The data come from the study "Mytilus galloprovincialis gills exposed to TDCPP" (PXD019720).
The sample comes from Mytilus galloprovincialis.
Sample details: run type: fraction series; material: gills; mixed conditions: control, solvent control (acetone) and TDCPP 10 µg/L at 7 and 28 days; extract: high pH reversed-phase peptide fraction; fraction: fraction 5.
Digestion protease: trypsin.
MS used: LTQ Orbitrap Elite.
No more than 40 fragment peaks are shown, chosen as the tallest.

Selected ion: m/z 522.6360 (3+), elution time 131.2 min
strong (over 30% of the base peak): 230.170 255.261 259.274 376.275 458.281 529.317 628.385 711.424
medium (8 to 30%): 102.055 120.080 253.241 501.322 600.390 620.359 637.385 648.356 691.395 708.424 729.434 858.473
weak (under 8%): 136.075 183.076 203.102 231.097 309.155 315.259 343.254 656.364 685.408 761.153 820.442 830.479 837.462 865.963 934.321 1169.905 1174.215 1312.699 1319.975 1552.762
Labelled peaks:
m/z 376.275: y1
m/z 637.385: y3
m/z 708.424: y4
m/z 837.462: y5
m/z 343.254: b1
m/z 458.281: b2
m/z 529.317: b3
m/z 628.385: b4
m/z 729.434: b5
m/z 858.473: b6
m/z 620.359: y3-NH3
m/z 691.395: y4-NH3
m/z 820.442: y5-NH3
m/z 711.424: b5-H2O
m/z 315.259: a1
m/z 501.322: a3
m/z 600.390: a4
m/z 830.479: a6
m/z 203.102: int TE-CO
m/z 231.097: int TE
m/z 102.055: E immonium
m/z 120.080: F immonium
m/z 230.170: intact tag
ID: [+229.1629]-IDAVTEANFK[+229.1629] (confident, 99%)
PTMs: a TMT 6/10/11-plex tag on the N-terminus and a TMT 6/10/11-plex tag on K10
Monoisotopic mass: 1564.8867 Da
Intensity explained: 77%
Backbone bonds with an ion: 8 of 9
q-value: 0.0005
From protein: CD80-like immunoglobulin C2-set domain-containing protein (MGAL_10B046992, A0A8B6GVE1)
Residues: 330-339
Species: Mytilus galloprovincialis